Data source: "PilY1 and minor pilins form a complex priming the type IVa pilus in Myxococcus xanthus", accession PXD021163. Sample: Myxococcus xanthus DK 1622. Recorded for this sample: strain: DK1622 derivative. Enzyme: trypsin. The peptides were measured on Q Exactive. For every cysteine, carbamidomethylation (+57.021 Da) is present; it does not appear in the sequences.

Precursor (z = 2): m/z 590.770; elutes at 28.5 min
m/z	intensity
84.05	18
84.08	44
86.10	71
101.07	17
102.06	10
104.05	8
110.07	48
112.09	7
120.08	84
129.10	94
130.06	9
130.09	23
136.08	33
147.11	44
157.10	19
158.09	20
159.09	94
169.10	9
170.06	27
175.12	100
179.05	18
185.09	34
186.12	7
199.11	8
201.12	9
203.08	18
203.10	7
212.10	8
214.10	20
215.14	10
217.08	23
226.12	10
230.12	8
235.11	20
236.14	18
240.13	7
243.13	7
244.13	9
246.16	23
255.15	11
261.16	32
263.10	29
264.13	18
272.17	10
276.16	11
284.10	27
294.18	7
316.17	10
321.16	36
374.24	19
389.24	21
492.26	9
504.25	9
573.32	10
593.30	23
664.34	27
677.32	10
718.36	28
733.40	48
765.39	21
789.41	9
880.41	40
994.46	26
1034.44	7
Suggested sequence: WNDTATGYPR, 99%
Modifications: none; Elemental formula: C52H73N15O17; Monoisotopic mass: 1179.5309 Da; Bonds covered: 8 of 9; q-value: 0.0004; Source protein: Non-ribosomal peptide synthase (MXAN_4414, Q1D438); Protein positions: 2209-2218
Marked peaks:
175.12,y1
159.09,imm W
880.41,y8
136.08,imm Y
284.10,b2-NH3
664.34,y6
994.46,y9
593.30,y5
765.39,y7
158.09,y1-NH3
255.15,y2-NH3
272.17,y2
492.26,y4
212.10,int(ATG-H2O)
230.12,int(ATG)
112.09,imm R-NH3